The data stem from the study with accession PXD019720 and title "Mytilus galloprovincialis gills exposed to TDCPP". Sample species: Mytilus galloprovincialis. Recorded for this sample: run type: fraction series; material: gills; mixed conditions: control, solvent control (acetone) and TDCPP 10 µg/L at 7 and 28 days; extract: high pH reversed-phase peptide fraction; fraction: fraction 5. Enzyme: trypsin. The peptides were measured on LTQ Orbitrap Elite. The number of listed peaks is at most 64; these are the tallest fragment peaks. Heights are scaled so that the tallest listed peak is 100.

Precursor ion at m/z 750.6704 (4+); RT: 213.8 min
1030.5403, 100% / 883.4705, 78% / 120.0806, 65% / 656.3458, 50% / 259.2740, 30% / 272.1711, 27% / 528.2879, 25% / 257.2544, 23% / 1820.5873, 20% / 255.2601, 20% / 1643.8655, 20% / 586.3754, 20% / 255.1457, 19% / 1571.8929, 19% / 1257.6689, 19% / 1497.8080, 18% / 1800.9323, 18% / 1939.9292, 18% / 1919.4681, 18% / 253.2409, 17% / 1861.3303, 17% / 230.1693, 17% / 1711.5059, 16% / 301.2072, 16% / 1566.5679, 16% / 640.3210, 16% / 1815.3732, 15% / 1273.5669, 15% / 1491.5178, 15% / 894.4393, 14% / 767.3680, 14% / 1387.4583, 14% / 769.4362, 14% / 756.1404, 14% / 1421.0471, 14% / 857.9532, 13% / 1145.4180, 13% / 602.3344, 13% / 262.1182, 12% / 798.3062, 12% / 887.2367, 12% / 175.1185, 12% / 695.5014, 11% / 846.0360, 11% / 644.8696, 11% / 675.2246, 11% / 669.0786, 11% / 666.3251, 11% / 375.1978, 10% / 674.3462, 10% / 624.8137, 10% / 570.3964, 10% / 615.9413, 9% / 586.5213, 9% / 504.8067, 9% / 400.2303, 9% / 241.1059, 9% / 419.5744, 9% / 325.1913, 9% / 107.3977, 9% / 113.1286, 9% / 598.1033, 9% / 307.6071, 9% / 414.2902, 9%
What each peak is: 175.12 y1 +R | 272.17 y2 +P | 400.23 y3 +Q | 528.29 y4 +Q | 656.35 y5 +Q | 769.44 y6 +I | 883.47 y7 +N | 1030.54 y8 +F | 1257.67 y11 +GGI | 301.21 b1 +(+229.16)-A | 414.29 b2 +I | 586.38 b4 +AT | 255.15 y2-NH3 | 262.12 internal FN | 602.33 internal K(+229.16)ED | 120.08 immonium F | 230.17 whole tag
Putative peptide: (+229.16)-AIATIK(+229.16)EDIEEAGGIFNIQQQPR
Match confidence: 0.99
Modified residues: a TMT 6/10/11-plex tag on the N-terminus and a TMT 6/10/11-plex tag on K6 | Molecular formula: C127[13C]8H221N33[15N]2O41 | Theoretical neutral mass: 2998.6493 Da | Backbone bonds with an ion: 12 of 22 | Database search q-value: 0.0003 | Protein: Eukaryotic translation initiation factor 2 subunit 1 (MGAL_10B055447, A0A8B6DKW8) | Precursor neutral mass: 2998.652 Da | Stretches of unproven order: A3-T4, I5-A12, G13-I15